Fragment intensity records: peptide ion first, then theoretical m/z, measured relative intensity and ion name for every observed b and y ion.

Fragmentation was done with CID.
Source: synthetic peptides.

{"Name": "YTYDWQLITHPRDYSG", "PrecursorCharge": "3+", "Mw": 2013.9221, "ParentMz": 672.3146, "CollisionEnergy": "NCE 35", "Mz": [265.1183, 299.1350, 326.1347, 416.1908, 428.1816, 441.1616, 466.7147, 523.2567, 543.2086, 579.7988, 597.2627, 643.8280, 661.3142, 694.3155, 729.2878, 736.8677, 794.3812, 831.3744, 845.4046, 857.3464, 875.9128, 926.4366, 926.9363, 932.4221, 970.4305, 970.4523, 1045.5061, 1083.5145, 1158.5902, 1184.5623, 1286.6488, 1321.6212], "abundance": [35, 6, 5, 11, 11, 9, 20, 33, 27, 51, 170, 295, 16, 47, 8, 71, 181, 21, 9, 7, 999, 143, 143, 37, 12, 12, 6, 16, 5, 2, 1, 1], "annotation": ["b2", "y5²⁺", "y3", "y7²⁺", "b3", "y4", "y8²⁺", "y9²⁺", "b4", "y10²⁺", "y5", "y11²⁺", "b10²⁺", "y6", "b5", "y12²⁺", "y13²⁺", "y7", "b13²⁺", "b6", "y14²⁺", "y15²⁺", "b14²⁺", "y8", "b7", "b15²⁺", "y9", "b8", "y10", "b9", "y11", "b10"]}

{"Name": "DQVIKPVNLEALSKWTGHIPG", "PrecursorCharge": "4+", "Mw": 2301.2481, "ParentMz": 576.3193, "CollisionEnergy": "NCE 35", "Mz": [173.0921, 212.1212, 240.6319, 244.0928, 286.1761, 291.1557, 299.1643, 328.1750, 341.2001, 343.1612, 365.8697, 384.1954, 389.5487, 423.2350, 432.5629, 448.2429, 456.2453, 470.2576, 480.2565, 491.7589, 504.2979, 508.2719, 512.6312, 541.2947, 548.3009, 568.8192, 581.3042, 583.8195, 584.3402, 604.3377, 608.3402, 627.3474, 648.3408, 654.0387, 673.0337, 681.3930, 704.8828, 710.7284, 729.7477, 761.9042, 767.3835, 768.4432, 780.4614, 811.4385, 859.9648, 861.4828, 894.5043, 895.4785, 940.5175, 980.5544, 982.5105, 1007.5884, 1009.0469, 1065.5890, 1095.5946, 1136.6310, 1166.6317, 1320.7522, 1407.7842, 1408.7583], "abundance": [217, 24, 27, 632, 68, 12, 56, 40, 58, 273, 45, 64, 95, 88, 135, 113, 137, 159, 137, 172, 223, 247, 371, 307, 717, 73, 24, 247, 247, 113, 70, 79, 526, 999, 350, 345, 555, 551, 179, 201, 111, 225, 73, 75, 503, 185, 281, 127, 89, 24, 20, 22, 51, 2, 4, 2, 1, 5, 3, 4], "annotation": ["y2", "y4²⁺", "y5²⁺", "b2", "y3", "y6²⁺", "y8³⁺", "y9³⁺", "b6²⁺", "b3", "y10³⁺", "y7²⁺", "y11³⁺", "y4", "y12³⁺", "y8²⁺", "b4", "y13³⁺", "y5", "y9²⁺", "b9²⁺", "y14³⁺", "b14³⁺", "y15³⁺", "y10²⁺", "b10²⁺", "y6", "y11²⁺", "b5", "b11²⁺", "b16³⁺", "b17³⁺", "y12²⁺", "y18³⁺", "b18³⁺", "b6", "y13²⁺", "b19³⁺", "y20³⁺", "y14²⁺", "y7", "b14²⁺", "b7", "y15²⁺", "y16²⁺", "b15²⁺", "b8", "y8", "b17²⁺", "y18²⁺", "y9", "b9", "b18²⁺", "b19²⁺", "y10", "b10", "y11", "b12", "b13", "y13"]}

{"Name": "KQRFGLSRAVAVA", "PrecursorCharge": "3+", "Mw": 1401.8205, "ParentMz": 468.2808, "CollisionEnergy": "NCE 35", "Mz": [189.1234, 207.1346, 257.1608, 260.1605, 280.6688, 309.1795, 337.2032, 359.2289, 365.7216, 409.2376, 413.2619, 430.2660, 487.2881, 522.8067, 560.3303, 572.3409, 573.8408, 586.3671, 607.8594, 617.3518, 637.8701, 657.3937, 673.3992, 730.4359, 786.4832, 817.4679, 843.5047, 990.5731], "abundance": [22, 1, 1, 3, 1, 2, 1, 1, 7, 3, 3, 8, 7, 7, 1, 64, 16, 4, 473, 1, 188, 999, 11, 1, 1, 1, 1, 1], "annotation": ["y2", "b3²⁺", "b2", "y3", "b4²⁺", "b5²⁺", "y7²⁺", "y4", "b6²⁺", "b7²⁺", "b3", "y5", "b8²⁺", "b9²⁺", "b4", "b10²⁺", "y11²⁺", "y6", "b11²⁺", "b5", "y12²⁺", "b12²⁺", "y7", "b6", "y8", "b7", "y9", "y10"]}

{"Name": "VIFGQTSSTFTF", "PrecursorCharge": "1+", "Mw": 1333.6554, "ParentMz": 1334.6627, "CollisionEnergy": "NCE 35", "Mz": [414.2024, 417.2496, 515.2500, 545.3082, 602.2820, 646.3559, 689.3141, 733.3879, 790.3618, 820.4199, 918.4203, 921.4677, 975.4418, 1068.5360, 1122.5103, 1169.5837, 1235.5942], "abundance": [6, 30, 13, 68, 42, 184, 50, 147, 189, 228, 53, 331, 130, 999, 492, 802, 12], "annotation": ["y3", "b4", "y4", "b5", "y5", "b6", "y6", "b7", "y7", "b8", "y8", "b9", "y9", "b10", "y10", "b11", "y11"]}

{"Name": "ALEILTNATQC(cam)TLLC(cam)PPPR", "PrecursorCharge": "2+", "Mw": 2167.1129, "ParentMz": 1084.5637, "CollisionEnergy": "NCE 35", "Mz": [369.2245, 427.2551, 466.2773, 540.3392, 557.2808, 621.3101, 626.3079, 641.3868, 707.3525, 739.3920, 755.4298, 764.3740, 826.4669, 852.4760, 871.4398, 927.5146, 953.5237, 992.5032, 1049.0452, 1055.5731, 1113.5543, 1215.6038, 1241.6129, 1316.6515, 1342.6606, 1413.6978, 1429.7356, 1527.7406, 1542.8196, 1628.7883, 1702.8502, 1741.8724, 1799.9031, 1854.9564, 1994.0085], "abundance": [35, 19, 999, 22, 14, 8, 972, 24, 14, 195, 21, 19, 61, 98, 43, 27, 109, 70, 42, 137, 130, 51, 62, 30, 135, 55, 124, 33, 471, 52, 721, 8, 5, 5, 16], "annotation": ["y3", "b4", "y4", "b5", "y9²⁺", "y10²⁺", "y5", "b6", "y12²⁺", "y6", "b7", "y13²⁺", "b8", "y7", "y15²⁺", "b9", "y8", "y17²⁺", "y18²⁺", "b10", "y9", "b11", "y10", "b12", "y11", "y12", "b13", "y13", "b14", "y14", "b15", "y15", "b16", "y16", "b18"]}

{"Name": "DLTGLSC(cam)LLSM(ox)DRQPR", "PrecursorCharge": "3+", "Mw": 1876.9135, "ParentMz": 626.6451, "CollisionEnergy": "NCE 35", "Mz": [200.6188, 229.1183, 272.1717, 278.6693, 330.1660, 336.1828, 387.1874, 400.2303, 409.7005, 453.2165, 500.2715, 509.7585, 556.3314, 566.3006, 587.3035, 646.3159, 689.8319, 739.8525, 746.3740, 747.3342, 774.8847, 803.8818, 818.3937, 825.4085, 852.4082, 860.4182, 905.4258, 973.5023, 1018.5098, 1060.5343, 1207.5697], "abundance": [1, 52, 5, 22, 35, 7, 8, 4, 22, 79, 60, 29, 13, 20, 16, 86, 499, 5, 94, 48, 570, 7, 13, 999, 6, 7, 2, 17, 1, 2, 1], "annotation": ["y3²⁺", "b2", "y2", "y4²⁺", "b3", "y5²⁺", "b4", "y3", "y6²⁺", "y7²⁺", "b5", "y8²⁺", "y4", "y9²⁺", "b6", "y10²⁺", "y11²⁺", "b13²⁺", "y12²⁺", "b7", "y13²⁺", "b14²⁺", "y6", "y14²⁺", "b15²⁺", "b8", "y7", "b9", "y8", "b10", "b11"]}

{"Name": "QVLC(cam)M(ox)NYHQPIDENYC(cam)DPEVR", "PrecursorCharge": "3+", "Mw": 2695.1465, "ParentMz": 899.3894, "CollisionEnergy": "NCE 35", "Mz": [274.1874, 308.1585, 341.2183, 388.1738, 403.2299, 469.7055, 500.2827, 501.2490, 526.7269, 531.7284, 591.2482, 595.7577, 615.3097, 648.2844, 700.8261, 705.3037, 753.8301, 758.3396, 762.3273, 775.3403, 817.8594, 822.8609, 879.8823, 886.3889, 925.3906, 938.4036, 961.4140, 967.9205, 1024.9420, 1041.4293, 1052.4465, 1062.4496, 1098.9427, 1147.4692, 1178.4750, 1181.4891, 1190.5082, 1211.9905, 1235.0171, 1261.5247, 1284.5513, 1287.5609, 1296.5161, 1400.6449, 1409.6002, 1506.6530, 1515.6719, 1644.7145, 1771.7704], "abundance": [92, 7, 23, 11, 5, 57, 999, 170, 43, 85, 38, 57, 230, 24, 95, 11, 297, 117, 42, 608, 102, 73, 158, 143, 22, 206, 180, 94, 108, 58, 180, 38, 410, 21, 314, 181, 74, 22, 744, 61, 21, 7, 308, 15, 14, 213, 18, 4, 3], "annotation": ["y2", "y5²⁺", "b3", "y6²⁺", "y3", "y7²⁺", "y4", "b4", "y8²⁺", "b8²⁺", "y9²⁺", "b9²⁺", "y5", "b5", "b11²⁺", "y11²⁺", "y12²⁺", "b12²⁺", "b6", "y6", "y13²⁺", "b13²⁺", "b14²⁺", "y14²⁺", "b7", "y7", "b15²⁺", "y15²⁺", "y16²⁺", "b16²⁺", "y8", "b8", "b17²⁺", "b18²⁺", "y18²⁺", "y9", "b9", "b19²⁺", "y19²⁺", "b20²⁺", "y20²⁺", "b10", "y10", "b11", "y11", "y12", "b12", "b13", "y14"]}

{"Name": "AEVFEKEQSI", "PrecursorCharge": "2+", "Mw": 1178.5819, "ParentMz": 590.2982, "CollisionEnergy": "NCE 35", "Mz": [201.0870, 219.1339, 300.1554, 347.1925, 367.1900, 417.2056, 440.7242, 447.2238, 476.2351, 481.2349, 490.2584, 524.7509, 554.7797, 576.2664, 604.3301, 704.3614, 733.3727, 833.4039, 880.4411, 961.4625, 979.5095, 1048.4945], "abundance": [421, 350, 410, 43, 3, 6, 40, 208, 69, 226, 617, 552, 48, 307, 436, 70, 578, 136, 999, 806, 493, 131], "annotation": ["b2", "y2", "b3", "y3", "y6²⁺", "b7²⁺", "y7²⁺", "b4", "y4", "b8²⁺", "y8²⁺", "b9²⁺", "y9²⁺", "b5", "y5", "b6", "y6", "b7", "y7", "b8", "y8", "b9"]}

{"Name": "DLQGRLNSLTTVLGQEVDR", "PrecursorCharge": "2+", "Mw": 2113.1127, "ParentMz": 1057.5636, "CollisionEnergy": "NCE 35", "Mz": [357.1768, 389.2143, 414.1983, 499.2749, 518.2569, 559.2960, 570.2994, 600.3226, 646.3155, 659.3541, 683.3835, 703.3369, 706.3988, 716.3755, 734.9095, 772.9175, 797.4265, 798.9388, 816.4210, 850.9681, 863.4601, 879.4789, 884.4584, 912.9943, 915.4894, 943.5081, 970.5078, 997.5425, 1000.0502, 1016.5371, 1098.5902, 1117.5848, 1199.6378, 1230.6688, 1298.7063, 1317.7009, 1411.7904, 1431.7438, 1468.8118, 1544.8279, 1596.8704, 1700.9290, 1725.9130, 1757.9504, 1824.9814, 1940.0083], "abundance": [2, 17, 3, 3, 8, 1, 19, 2, 6, 2, 5, 50, 2, 3, 2, 2, 25, 10, 57, 12, 3, 32, 13, 3, 32, 19, 9, 21, 999, 42, 13, 52, 9, 27, 40, 35, 52, 31, 12, 52, 13, 1, 30, 1, 33, 153], "annotation": ["b3", "y3", "b4", "b9²⁺", "y4", "y10²⁺", "b5", "b11²⁺", "y5", "y12²⁺", "b6", "y6", "b13²⁺", "y13²⁺", "b14²⁺", "y14²⁺", "b7", "b15²⁺", "y7", "y15²⁺", "b16²⁺", "y16²⁺", "b8", "b17²⁺", "y8", "y17²⁺", "b18²⁺", "b9", "y18²⁺", "y9", "b10", "y10", "b11", "y11", "b12", "y12", "b13", "y13", "b14", "y14", "b15", "y15", "b16", "y16", "b17", "b18"]}